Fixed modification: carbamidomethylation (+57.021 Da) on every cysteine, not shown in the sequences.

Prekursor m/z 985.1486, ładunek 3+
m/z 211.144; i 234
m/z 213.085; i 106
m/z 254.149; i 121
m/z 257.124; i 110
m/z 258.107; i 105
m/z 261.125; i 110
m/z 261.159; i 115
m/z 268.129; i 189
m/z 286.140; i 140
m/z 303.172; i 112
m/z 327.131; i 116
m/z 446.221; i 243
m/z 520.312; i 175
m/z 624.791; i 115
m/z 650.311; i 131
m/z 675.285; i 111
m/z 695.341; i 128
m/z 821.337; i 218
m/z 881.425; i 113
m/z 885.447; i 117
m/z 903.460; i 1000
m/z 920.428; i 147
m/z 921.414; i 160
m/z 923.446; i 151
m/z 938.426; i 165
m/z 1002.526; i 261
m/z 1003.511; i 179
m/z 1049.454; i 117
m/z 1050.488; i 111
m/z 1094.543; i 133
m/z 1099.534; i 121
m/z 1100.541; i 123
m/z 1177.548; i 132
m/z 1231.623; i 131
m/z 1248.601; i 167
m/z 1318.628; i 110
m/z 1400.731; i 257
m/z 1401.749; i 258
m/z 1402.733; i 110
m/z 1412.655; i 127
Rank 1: PDNFFAEVEQASFAPSTIVPGVGFSPDK [high]
Formula: C136H197N31O43 | Precursor mass error: +2.0 ppm | Matched intensity: 52% | Cleavages seen: 10 of 27 | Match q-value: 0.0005 | Taxon: Cupriavidus metallidurans | Measured neutral mass: 2952.424 Da
Fragment annotation: 213.085 (b2), 254.149 (int VPG), 258.107 (int EQ), 268.129 (int PST-H2O), 286.140 (int PST), 327.131 (b3), 446.221 (y4), 650.311 (y6), 675.285 (b6-NH3), 821.337 (b7), 885.447 (y9-H2O), 903.460 (y9), 920.428 (b8), 1002.526 (y10), 1049.454 (b9), 1231.623 (y24-H2O++), 1400.731 (y14)

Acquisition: Organism: Cupriavidus metallidurans CH34. The protein sample was treated with trypsin for digestion. Instrument: Orbitrap Exploris 480; fragmentation: HCD.